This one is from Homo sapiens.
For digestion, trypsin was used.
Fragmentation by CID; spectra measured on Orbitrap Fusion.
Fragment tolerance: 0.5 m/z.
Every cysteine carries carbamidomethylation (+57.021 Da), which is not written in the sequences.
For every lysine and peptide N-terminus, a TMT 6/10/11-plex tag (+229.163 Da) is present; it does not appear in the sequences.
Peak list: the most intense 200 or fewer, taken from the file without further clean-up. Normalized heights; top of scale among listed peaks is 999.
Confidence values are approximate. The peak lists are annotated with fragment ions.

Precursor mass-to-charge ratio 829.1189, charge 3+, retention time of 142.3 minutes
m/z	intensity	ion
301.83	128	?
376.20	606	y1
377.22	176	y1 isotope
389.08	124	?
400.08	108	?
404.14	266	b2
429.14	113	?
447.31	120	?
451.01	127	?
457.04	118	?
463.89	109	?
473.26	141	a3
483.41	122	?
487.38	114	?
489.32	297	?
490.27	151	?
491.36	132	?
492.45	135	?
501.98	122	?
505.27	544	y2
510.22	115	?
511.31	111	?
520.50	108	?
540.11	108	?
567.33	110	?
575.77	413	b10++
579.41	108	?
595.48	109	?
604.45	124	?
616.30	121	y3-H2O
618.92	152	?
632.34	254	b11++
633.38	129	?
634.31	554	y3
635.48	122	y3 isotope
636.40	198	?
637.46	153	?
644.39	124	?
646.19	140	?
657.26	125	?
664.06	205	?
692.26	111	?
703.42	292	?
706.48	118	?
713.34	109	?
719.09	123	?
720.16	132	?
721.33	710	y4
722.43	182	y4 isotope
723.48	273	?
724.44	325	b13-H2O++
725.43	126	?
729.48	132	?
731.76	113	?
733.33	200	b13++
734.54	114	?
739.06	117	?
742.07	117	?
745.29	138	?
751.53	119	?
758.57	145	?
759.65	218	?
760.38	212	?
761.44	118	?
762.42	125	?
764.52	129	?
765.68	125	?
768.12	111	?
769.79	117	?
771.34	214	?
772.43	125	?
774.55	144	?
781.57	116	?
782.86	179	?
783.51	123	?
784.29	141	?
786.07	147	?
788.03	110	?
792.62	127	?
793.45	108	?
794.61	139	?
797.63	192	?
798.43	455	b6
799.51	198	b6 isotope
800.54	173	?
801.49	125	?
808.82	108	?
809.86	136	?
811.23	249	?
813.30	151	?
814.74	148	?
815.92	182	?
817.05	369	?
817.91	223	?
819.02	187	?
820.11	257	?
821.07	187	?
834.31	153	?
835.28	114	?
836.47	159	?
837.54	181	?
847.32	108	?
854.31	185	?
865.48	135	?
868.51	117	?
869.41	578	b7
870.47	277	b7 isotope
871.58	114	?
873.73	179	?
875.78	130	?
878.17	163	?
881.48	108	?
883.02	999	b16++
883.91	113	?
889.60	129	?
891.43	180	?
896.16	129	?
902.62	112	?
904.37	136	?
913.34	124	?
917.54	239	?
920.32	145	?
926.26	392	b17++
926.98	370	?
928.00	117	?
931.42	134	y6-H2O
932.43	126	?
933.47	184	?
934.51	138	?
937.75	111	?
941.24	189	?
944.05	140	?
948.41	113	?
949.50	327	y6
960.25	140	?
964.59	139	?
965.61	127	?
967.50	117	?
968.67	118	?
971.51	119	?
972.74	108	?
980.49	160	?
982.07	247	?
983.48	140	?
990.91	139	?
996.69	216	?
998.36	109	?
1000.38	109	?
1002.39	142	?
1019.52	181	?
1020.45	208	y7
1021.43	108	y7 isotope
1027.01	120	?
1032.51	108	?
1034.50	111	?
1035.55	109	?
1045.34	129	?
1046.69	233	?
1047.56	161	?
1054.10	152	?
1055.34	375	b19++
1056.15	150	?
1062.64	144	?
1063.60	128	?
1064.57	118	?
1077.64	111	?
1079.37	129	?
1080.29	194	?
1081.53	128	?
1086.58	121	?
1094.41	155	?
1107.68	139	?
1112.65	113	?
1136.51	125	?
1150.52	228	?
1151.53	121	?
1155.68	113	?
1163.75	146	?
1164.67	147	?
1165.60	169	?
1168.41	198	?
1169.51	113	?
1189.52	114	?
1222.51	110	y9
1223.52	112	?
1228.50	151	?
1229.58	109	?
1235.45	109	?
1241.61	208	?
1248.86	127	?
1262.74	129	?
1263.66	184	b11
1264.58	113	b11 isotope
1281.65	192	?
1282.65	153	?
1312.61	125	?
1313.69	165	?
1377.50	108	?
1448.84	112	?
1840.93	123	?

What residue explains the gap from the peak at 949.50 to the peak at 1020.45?
The peaks are 70.95 apart, matching alanine (A) with residue mass 71.04.

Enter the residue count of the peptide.
20 residues.

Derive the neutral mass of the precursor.
2484.335 Da, obtained as 3 × (m/z − 1.00728).

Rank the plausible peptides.
SSPPSIAPLALDSADLSEEK
Conf.: high, 99%
Other contenders: none found

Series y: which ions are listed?
y1, y2, y3, y4, y6, y7 and y9.

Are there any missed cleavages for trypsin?
None.

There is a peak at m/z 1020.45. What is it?
Identity of m/z 1020.45: y7 - the last 7 residues (ADLSEEK), charge 1+.

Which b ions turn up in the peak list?
b2, b6, b7, b10, b11, b13, b16, b17 and b19.